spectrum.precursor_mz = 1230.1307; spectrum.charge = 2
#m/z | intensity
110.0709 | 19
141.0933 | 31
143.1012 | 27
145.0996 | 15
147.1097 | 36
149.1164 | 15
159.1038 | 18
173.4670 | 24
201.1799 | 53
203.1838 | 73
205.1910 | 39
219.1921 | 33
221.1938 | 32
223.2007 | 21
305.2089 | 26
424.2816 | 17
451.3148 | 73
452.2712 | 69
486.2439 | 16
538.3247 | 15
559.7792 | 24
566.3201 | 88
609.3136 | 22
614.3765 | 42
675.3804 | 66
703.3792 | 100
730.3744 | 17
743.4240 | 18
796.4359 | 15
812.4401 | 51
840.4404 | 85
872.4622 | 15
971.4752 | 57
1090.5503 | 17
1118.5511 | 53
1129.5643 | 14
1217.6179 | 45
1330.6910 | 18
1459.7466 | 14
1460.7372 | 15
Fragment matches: y1 (451.3148), y2 (614.3765), y3 (743.4240), y4 (872.4622), y6 (1129.5643), b2 (566.3201), b3 (703.3792), b4 (840.4404), b5 (971.4752), b6 (1118.5511), b7 (1217.6179), b7^2 (609.3136), b8 (1330.6910), b9 (1459.7466), b9^2 (730.3744), a1 (424.2816), a2 (538.3247), a3 (675.3804), a4 (812.4401), a6 (1090.5503), H immonium (110.0709), tag ion (305.2089)
Proposed sequence: (itraq8)-FNHHMFVLEQEEYK(itraq8) [very strong, 99%]
Molecular formula: C99[13C]14H167N27[15N]2O30S; Theoretical neutral mass: 2458.2565 Da; Precursor mass error: -3.9 ppm; Share of listed intensity explained: 61%; Cleavages seen: 12 of 13; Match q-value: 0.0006

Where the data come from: Sample source (organism): Sus scrofa domesticus. Experimental condition: run type: fraction series; strain: Duroc x Landrace x Large White crossbred; material: longissimus dorsi skeletal muscle; multiplexed diets: control (1.31% lysine), lysine deficiency (0.83% lysine), lysine rescue, pooled reference; fraction: 14. Peptides were produced with trypsin as the protease. Run on Orbitrap Fusion, fragmented with HCD.